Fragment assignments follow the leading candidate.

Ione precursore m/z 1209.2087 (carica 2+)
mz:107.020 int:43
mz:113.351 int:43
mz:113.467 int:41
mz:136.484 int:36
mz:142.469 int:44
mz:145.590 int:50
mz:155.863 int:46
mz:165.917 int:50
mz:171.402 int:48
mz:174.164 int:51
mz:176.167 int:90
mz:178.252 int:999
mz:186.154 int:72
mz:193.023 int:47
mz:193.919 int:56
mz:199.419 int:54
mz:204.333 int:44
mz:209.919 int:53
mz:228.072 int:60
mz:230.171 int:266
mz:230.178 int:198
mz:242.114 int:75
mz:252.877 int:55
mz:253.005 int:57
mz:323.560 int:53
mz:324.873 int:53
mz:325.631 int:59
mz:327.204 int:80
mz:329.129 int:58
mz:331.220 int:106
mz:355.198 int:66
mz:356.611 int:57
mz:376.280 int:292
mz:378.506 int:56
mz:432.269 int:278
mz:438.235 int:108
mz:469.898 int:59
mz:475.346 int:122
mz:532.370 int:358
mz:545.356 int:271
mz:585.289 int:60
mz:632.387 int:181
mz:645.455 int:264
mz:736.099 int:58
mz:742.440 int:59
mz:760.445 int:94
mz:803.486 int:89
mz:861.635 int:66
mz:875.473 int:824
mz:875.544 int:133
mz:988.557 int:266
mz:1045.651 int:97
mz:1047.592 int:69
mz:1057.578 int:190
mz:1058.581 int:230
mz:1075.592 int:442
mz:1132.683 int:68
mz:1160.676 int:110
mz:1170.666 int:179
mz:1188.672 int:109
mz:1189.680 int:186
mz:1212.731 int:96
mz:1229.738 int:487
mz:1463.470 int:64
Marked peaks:
376.28,y1 +K(+229.16)
475.35,y2 +V
532.37,y3 +G
645.46,y4 +L
875.54,y6 +TE
1045.65,y8 +GL
1132.68,y9 +S
1229.74,y10 +P
331.22,b1 +(+229.16)-T
432.27,b2 +T
545.36,b3 +L
632.39,b4 +S
760.45,b5 +Q
875.47,b6 +D
988.56,b7 +I
1075.59,b8 +S
1188.67,b9 +I
742.44,b5-H2O
1057.58,b8-H2O
1170.67,b9-H2O
1047.59,a8
1160.68,a9
242.11,PSG internal
355.20,IPSG internal
585.29,PSGLTE internal
230.17,intact tag
1058.58,b8-H2O isotope
Candidates, best first:
- (+229.16)-TTLSQDISIPSGLTELGVK(+229.16) | 0.99
Modified residues: a TMT 6/10/11-plex tag on the N-terminus and a TMT 6/10/11-plex tag on K19
Elemental formula: C101[13C]8H187N23[15N]2O35
Intensity explained: 63%
Bond coverage: 16 of 18
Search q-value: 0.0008
From protein: Iron-containing alcohol dehydrogenase (Dhaf_0514, B8FUT5)
Residues: 332-350
Species: Desulfitobacterium hafniense
Measured neutral mass: 2416.403 Da
Specificity: one end was not made by the enzyme

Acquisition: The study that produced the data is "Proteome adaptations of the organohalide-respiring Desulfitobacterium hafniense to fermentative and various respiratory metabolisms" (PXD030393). Derived from Desulfitobacterium hafniense DCB-2. Recorded for this sample: strain: DCB-2; material: cells; extract: OFF-Gel peptide fraction; fraction: 02. Cleaved with trypsin. The peptide ions were fragmented by HCD; the mass spectrometer was Orbitrap Fusion Lumos.